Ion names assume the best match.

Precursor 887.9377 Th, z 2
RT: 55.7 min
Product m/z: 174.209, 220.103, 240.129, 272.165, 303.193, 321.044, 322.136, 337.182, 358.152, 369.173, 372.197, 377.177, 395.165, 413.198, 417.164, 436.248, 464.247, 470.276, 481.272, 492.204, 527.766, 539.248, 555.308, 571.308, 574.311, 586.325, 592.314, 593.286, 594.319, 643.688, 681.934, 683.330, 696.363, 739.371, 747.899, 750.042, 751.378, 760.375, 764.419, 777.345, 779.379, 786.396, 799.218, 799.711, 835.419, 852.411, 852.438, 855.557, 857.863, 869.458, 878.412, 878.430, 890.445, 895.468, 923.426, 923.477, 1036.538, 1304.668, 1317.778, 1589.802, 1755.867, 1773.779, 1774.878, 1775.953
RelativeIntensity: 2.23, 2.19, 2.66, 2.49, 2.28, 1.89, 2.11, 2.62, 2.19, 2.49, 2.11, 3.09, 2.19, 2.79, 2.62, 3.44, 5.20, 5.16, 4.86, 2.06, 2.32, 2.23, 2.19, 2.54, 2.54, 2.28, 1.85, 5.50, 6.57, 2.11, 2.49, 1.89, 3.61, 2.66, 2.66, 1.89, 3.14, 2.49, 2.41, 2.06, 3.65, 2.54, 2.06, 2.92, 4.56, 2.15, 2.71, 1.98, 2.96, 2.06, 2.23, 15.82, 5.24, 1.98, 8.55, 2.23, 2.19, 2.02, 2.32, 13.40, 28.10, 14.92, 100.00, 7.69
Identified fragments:
594.319: y6
852.411: y8
1036.538: y10
1589.802: y15
481.272: b5
739.371: b7
852.438: b8
923.477: b9
786.396: y15-H2O²⁺
464.247: b5-NH3
592.314: b6-H2O
593.286: b6-NH3
835.419: b8-NH3
1774.878: parent
Best hit: QGPVVEELAEEGYAVGK
Confidence: 90%
Mods: none | Chemical formula: C78H123N19O28 | Calculated monoisotopic mass: 1773.8785 Da | Precursor mass error: -9.9 ppm | Bond coverage: 6 of 16 | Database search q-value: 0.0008 | Observed mass: 1773.861 Da | Order not fixed by the main ion series: Q1-G2, P3-V5, G12-K17

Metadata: Proteolytic enzyme: trypsin.